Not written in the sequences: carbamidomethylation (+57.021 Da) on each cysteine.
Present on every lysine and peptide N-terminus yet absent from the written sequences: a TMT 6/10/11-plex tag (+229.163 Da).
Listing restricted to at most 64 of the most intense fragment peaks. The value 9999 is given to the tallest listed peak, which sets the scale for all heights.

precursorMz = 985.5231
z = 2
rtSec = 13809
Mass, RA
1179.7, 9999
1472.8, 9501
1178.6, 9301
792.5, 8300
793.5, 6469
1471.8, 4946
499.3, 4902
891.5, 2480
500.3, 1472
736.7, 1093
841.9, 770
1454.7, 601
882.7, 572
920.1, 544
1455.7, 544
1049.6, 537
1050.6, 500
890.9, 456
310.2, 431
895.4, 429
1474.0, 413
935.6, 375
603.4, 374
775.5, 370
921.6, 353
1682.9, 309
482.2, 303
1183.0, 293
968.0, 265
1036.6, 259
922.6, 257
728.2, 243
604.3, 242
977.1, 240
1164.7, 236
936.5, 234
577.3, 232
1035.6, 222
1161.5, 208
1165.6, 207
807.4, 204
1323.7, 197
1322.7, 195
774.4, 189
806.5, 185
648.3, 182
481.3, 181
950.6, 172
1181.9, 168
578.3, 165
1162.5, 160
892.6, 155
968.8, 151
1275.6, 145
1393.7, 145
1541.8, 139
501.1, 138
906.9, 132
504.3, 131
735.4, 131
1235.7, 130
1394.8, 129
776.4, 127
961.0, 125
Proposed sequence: SLFASAENEPPVPLVGN, high
Explained intensity: 48%
Bond coverage: 7 of 16
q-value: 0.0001
Neutral mass: 1969.032 Da
Ions assigned: 481.3 -> y5-H2O, 499.3 -> y5, 500.3 -> y5 M+1, 577.3 -> b3, 736.7 -> b12++, 775.5 -> y8-NH3, 776.4 -> y8-NH3 M+1, 792.5 -> y8, 806.5 -> b6, 921.6 -> y9, 922.6 -> y9 M+1, 935.6 -> b7, 936.5 -> b7 M+1, 1035.6 -> y10, 1049.6 -> b8, 1161.5 -> b9-NH3, 1162.5 -> b9-NH3 M+1, 1164.7 -> y11, 1165.6 -> y11 M+1, 1178.6 -> b9, 1275.6 -> b10, 1454.7 -> b12-NH3, 1455.7 -> b12-NH3 M+1, 1471.8 -> b12

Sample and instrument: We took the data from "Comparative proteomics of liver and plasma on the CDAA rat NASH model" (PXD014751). The origin of the sample is Rattus norvegicus. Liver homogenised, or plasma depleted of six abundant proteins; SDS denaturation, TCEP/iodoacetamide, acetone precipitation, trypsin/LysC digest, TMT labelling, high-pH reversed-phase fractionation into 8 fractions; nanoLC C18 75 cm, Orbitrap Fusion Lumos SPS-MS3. Sample conditions: strain: Han Wistar (RjHan:WI); time: 12 weeks on diet; diet: CDAA and CSAA animals mixed in one TMT plex. Proteolysis was carried out with trypsin. Data were collected with CID fragmentation on Orbitrap Fusion Lumos. Fragments were measured at unit resolution, so match them within 0.5 m/z.